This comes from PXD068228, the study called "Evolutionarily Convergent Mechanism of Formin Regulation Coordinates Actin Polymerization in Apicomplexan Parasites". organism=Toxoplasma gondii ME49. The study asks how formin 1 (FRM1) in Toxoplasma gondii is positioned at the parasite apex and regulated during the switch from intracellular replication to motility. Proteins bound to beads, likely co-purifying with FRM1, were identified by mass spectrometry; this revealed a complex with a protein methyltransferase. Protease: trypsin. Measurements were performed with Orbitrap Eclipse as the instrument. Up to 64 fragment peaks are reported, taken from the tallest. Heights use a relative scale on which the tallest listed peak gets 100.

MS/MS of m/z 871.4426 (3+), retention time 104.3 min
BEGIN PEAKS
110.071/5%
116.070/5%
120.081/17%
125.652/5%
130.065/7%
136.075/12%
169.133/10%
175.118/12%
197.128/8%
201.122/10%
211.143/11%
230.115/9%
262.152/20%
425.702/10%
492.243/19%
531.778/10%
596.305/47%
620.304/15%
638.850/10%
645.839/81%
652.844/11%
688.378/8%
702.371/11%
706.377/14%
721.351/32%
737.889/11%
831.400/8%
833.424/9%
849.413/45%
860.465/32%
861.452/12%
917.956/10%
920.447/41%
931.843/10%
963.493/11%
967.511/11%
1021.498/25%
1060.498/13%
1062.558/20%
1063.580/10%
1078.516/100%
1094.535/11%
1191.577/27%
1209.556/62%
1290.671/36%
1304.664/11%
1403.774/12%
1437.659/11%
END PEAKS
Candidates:
1. VPC[+57.0215]VLHWGLLDIMGTAQTQTESR	very likely, 90%
Mods: carbamidomethylation on C3; Elemental formula: C113H182N32O35S2; Monoisotopic mass: 2611.2887 Da; Mass error: +6.6 ppm; Bond coverage: 15 of 22; Source protein: Alpha-glucan water dikinase 1, putative (TGME49_214260, S8G4I1); Order taken from the database: V1-P2, C3-H6, W7-L9, T20-E21
Assigned peaks:
BEGIN PEAKS
110.071/5% "immonium H"
116.070/5% "none"
120.081/17% "none"
125.652/5% "none"
130.065/7% "none"
136.075/12% "none"
169.133/10% "a2"
175.118/12% "y1"
197.128/8% "b2"
201.122/10% "none"
211.143/11% "none"
230.115/9% "internal QT"
262.152/20% "y2"
425.702/10% "none"
492.243/19% "y4"
531.778/10% "b9++"
596.305/47% "none"
620.304/15% "y5"
638.850/10% "none"
645.839/81% "b11++"
652.844/11% "none"
688.378/8% "none"
702.371/11% "b12++"
706.377/14% "b6"
721.351/32% "y6"
737.889/11% "none"
831.400/8% "y7-H2O"
833.424/9% "none"
849.413/45% "y7"
860.465/32% "none"
861.452/12% "none"
917.956/10% "none"
920.447/41% "y8"
931.843/10% "none"
963.493/11% "none"
967.511/11% "none"
1021.498/25% "y9"
1060.498/13% "y10-H2O"
1062.558/20% "b9"
1063.580/10% "none"
1078.516/100% "y10"
1094.535/11% "none"
1191.577/27% "none"
1209.556/62% "y11"
1290.671/36% "b11"
1304.664/11% "none"
1403.774/12% "b12"
1437.659/11% "y13"
END PEAKS